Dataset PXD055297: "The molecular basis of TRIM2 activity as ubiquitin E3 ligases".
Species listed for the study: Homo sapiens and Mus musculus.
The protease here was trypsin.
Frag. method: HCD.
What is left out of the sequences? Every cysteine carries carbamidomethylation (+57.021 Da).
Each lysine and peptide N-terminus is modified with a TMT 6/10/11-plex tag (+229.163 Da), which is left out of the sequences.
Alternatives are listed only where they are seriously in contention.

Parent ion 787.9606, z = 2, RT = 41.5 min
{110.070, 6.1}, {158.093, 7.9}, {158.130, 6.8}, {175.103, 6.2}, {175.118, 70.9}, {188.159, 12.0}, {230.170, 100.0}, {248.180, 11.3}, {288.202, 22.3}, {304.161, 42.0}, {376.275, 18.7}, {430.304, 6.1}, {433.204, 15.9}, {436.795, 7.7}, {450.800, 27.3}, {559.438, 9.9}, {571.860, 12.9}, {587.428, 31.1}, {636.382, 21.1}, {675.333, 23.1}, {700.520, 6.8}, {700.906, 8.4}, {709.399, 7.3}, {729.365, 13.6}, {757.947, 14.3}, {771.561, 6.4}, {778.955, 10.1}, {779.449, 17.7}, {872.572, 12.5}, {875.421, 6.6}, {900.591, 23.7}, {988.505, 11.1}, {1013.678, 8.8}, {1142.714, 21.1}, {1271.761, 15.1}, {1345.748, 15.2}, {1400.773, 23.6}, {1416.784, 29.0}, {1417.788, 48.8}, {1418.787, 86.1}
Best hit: KIAELEEER 99%
PTMs: only the fixed ones
Bond coverage: 8 of 8
Organism: Mus musculus
Observed mass: 1573.907 Da
Ions assigned: [(158.093, "y1-NH3"), (175.118, "y1"), (230.170, "cleaved tag"), (304.161, "y2"), (433.204, "y3"), (450.800, "b4^2"), (559.438, "a1"), (571.860, "b6^2"), (587.428, "b1"), (636.382, "b7^2"), (675.333, "y5"), (700.520, "b2"), (700.906, "b8^2"), (771.561, "b3"), (778.955, "precursor-H2O^2"), (779.449, "precursor-NH3^2"), (875.421, "y7"), (900.591, "b4"), (988.505, "y8"), (1013.678, "b5"), (1142.714, "b6"), (1271.761, "b7")]